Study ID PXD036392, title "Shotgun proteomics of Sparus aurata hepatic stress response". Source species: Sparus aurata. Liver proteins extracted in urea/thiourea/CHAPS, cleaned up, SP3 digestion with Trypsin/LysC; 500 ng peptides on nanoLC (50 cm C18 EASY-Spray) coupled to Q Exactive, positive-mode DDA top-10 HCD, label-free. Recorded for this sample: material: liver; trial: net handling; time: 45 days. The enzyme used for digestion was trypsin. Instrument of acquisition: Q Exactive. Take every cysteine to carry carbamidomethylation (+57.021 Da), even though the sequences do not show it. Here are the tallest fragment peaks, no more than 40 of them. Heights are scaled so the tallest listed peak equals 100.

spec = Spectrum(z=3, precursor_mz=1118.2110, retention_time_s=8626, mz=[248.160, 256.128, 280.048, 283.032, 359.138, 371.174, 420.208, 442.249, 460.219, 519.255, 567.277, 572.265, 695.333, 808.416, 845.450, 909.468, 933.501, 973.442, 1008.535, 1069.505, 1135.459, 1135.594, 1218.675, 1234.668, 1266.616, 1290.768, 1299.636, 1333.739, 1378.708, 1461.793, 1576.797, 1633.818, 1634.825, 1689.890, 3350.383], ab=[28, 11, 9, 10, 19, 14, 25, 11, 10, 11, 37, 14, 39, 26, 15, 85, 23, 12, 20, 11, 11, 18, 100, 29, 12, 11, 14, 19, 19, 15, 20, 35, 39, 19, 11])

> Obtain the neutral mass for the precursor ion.
Multiplying (m/z − 1.00728) by 3 gives a neutral mass of 3351.611 Da.

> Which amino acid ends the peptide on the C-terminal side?
K (lysine).

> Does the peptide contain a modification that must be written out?
None to report.

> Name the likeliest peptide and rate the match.
DIQNTQCLLNVEYQGPTCPLVTIQFGDTK
Reliability: very strong

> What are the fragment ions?
y2	248.160
y4	420.208
y5	567.277
y6	695.333
y7	808.416
y8	909.468
y9	1008.535
y11	1218.675
y12	1378.708
y14	1576.797
y15	1633.818
b5	572.265
b8	973.442
b11	1299.636
b9-NH3	1069.505
internal GPT	256.128
internal PTC	359.138
internal CPL	371.174
y15 isotope	1634.825

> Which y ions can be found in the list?
y2, y4, y5, y6, y7, y8, y9, y11, y12, y14 and y15.